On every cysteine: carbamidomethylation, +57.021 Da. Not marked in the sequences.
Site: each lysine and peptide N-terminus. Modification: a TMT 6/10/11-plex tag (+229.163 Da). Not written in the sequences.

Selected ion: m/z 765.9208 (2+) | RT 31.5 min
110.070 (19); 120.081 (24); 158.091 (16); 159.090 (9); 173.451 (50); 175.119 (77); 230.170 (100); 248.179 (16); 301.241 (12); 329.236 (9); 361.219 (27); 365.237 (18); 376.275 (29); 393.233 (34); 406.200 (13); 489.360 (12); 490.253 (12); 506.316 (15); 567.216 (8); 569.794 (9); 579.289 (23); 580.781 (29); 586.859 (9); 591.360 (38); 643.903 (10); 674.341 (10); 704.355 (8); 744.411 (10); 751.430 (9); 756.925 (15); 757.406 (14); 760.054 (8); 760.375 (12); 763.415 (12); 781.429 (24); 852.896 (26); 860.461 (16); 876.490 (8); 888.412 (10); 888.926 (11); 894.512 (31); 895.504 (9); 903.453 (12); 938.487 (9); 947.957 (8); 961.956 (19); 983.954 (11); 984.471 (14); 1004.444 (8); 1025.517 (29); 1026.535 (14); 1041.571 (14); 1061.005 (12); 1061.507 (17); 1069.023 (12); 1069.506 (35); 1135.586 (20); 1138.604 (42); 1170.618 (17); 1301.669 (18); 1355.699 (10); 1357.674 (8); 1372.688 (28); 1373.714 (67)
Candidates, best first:
1. YLSTSLFESVR [almost certain]
Mods: only the fixed ones | Elemental formula: C67[13C]4H112N15[15N]O21 | Error: -1.4 ppm | Intensity explained: 42% | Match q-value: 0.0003
Peak identities: intact tag = 230.170 | y1 = 175.119 | y10 = 1138.604 | b1 = 393.233 | b6 = 894.512 | y9 = 1025.517 | y3 = 361.219 | b5 = 781.429 | imm(F) = 120.081 | a1 = 365.237 | b8 = 1170.618 | y1-NH3 = 158.091 | parent-H2O++ = 756.925 | b2 = 506.316 | b7 = 1041.571 | parent-NH3++ = 757.406 | b5-H2O = 763.415 | y4 = 490.253 | y8 = 938.487 | b6-H2O = 876.490

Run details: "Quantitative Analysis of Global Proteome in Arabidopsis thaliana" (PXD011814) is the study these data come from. Taxonomy: Arabidopsis thaliana. Conditions of this sample: material: seedling. enzyme=trypsin. MS/MS on Q Exactive, fragmentation by HCD.